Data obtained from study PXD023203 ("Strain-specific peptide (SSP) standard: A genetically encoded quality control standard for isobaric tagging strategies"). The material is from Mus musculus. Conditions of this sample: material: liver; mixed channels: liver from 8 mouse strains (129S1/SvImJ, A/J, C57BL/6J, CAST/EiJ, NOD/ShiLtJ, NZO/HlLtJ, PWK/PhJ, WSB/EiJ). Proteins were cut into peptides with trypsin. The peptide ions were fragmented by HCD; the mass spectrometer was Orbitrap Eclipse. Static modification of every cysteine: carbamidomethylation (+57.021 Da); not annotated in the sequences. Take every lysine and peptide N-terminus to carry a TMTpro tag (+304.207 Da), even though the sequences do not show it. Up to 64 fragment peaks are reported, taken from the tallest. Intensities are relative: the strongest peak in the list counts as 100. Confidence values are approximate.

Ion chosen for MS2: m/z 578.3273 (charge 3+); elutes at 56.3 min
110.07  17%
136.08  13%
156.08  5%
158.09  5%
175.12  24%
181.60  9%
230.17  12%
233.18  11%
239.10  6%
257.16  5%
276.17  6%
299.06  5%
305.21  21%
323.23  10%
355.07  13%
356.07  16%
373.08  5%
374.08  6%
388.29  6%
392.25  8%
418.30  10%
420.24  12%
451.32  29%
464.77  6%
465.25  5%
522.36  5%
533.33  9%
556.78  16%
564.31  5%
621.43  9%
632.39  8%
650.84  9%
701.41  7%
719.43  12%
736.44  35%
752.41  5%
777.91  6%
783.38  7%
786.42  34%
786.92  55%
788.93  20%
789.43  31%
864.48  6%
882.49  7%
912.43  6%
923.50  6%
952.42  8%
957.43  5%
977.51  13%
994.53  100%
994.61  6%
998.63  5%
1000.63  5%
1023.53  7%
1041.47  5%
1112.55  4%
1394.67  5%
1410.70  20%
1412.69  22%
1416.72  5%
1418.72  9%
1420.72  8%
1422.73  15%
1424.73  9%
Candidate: SANVEAVDVAK with a sodium ion in place of a proton (+21.982 Da) (unlocalised) (40%)
Labelled peaks: 305.21 = tag ion, 392.25 = b1, 451.32 = y1, 464.77 = y6^2+, 522.36 = y2, 621.43 = y3, 1112.55 = b8